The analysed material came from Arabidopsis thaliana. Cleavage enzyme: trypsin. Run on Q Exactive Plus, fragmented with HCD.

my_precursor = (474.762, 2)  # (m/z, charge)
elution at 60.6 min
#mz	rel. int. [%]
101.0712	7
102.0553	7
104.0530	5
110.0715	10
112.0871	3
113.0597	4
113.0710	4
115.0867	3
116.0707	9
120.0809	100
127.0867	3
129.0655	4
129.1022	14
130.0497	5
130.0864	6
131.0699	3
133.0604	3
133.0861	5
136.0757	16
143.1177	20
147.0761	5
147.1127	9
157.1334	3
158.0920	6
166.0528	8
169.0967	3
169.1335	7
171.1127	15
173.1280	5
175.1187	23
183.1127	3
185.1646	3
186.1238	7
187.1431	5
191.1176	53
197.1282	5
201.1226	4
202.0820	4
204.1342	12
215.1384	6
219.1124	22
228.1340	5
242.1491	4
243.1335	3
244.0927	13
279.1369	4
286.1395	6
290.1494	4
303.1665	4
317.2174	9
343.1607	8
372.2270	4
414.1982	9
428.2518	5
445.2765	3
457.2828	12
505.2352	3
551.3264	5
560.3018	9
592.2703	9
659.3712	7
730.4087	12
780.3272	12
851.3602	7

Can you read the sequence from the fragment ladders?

Precursor: m/z 474.762; charge: 2+; neutral mass: 947.509 Da.

From a start of water plus a proton (19.018), the y ions read from the C-terminal end:
y1 147.1127: +128.0949 = K
y2 204.1342: +57.0215 = G
y3 317.2174: +113.0832 = L/I
y4 445.2765: +128.0591 = Q
y5 560.3018: +115.0253 = D
y6 659.3712: +99.0694 = V
y7 730.4087: +71.0375 = A
End of the y ladder to MH+: 218.11 = possibly A + F

The b ions, taken from the N-terminus, build up from a proton (1.007):
b2 219.1124: +218.1051 = possibly A + F
b3 290.1494: +71.0370 = A

From these steps alone: [218.1051]AVDQLGK. Leu and Ile weigh the same, so both are written L.

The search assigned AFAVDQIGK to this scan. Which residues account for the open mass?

- AF: calculated 218.106, observed 218.1051
Total: 947.508 Da calculated, 947.509 Da from the precursor.

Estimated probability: 0.99
Assigned peaks: 147.11 = y1 +K | 204.13 = y2 +G | 317.22 = y3 +I | 445.28 = y4 +Q | 560.30 = y5 +D | 659.37 = y6 +V | 730.41 = y7 +A | 219.11 = b2 +AF | 290.15 = b3 +A | 129.10 = y1-H2O | 130.09 = y1-NH3 | 186.12 = y2-H2O | 428.25 = y4-NH3 | 191.12 = a2 | 143.12 = int(AV-CO) | 171.11 = int(AV) | 242.15 = int(QI) | 244.09 = int(DQ) | 286.14 = int(AVD) | 343.16 = int(VDQ) | 414.20 = int(AVDQ) | 101.07 = imm(Q) | 120.08 = imm(F)